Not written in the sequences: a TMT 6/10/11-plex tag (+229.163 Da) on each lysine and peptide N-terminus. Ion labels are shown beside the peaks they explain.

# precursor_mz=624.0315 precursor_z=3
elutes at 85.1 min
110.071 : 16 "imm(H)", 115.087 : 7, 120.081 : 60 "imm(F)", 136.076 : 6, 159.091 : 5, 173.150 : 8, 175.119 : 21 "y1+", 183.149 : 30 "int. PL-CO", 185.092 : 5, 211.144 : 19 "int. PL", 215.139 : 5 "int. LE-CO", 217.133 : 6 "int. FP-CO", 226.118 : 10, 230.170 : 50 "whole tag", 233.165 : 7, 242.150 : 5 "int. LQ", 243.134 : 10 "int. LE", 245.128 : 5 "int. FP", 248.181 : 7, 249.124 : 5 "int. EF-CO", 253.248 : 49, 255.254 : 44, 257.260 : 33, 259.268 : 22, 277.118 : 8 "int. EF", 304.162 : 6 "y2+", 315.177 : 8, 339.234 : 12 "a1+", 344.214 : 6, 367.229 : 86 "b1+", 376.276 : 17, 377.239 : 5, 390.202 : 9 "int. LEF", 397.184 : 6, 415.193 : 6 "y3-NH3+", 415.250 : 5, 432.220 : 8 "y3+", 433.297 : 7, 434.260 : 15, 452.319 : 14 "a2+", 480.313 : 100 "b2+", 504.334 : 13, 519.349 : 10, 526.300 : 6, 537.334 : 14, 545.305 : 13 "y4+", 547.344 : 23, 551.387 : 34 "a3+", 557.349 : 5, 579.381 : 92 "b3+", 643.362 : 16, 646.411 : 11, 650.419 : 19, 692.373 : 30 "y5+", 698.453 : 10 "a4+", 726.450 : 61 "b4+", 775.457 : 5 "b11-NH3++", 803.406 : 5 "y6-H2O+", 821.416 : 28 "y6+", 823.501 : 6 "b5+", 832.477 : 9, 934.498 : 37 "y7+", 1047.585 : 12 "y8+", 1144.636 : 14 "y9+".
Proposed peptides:
1. HLVFPLLEFLQER | confident
Explained intensity: 68% | Cleavages seen: 12 of 12 | Order taken from the database: none

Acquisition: The sample was taken from Lathyrus oleraceus subsp. oleraceus. Sample conditions: material: seed protein isolate. Enzymatic digestion was performed using trypsin. Measured on Q Exactive.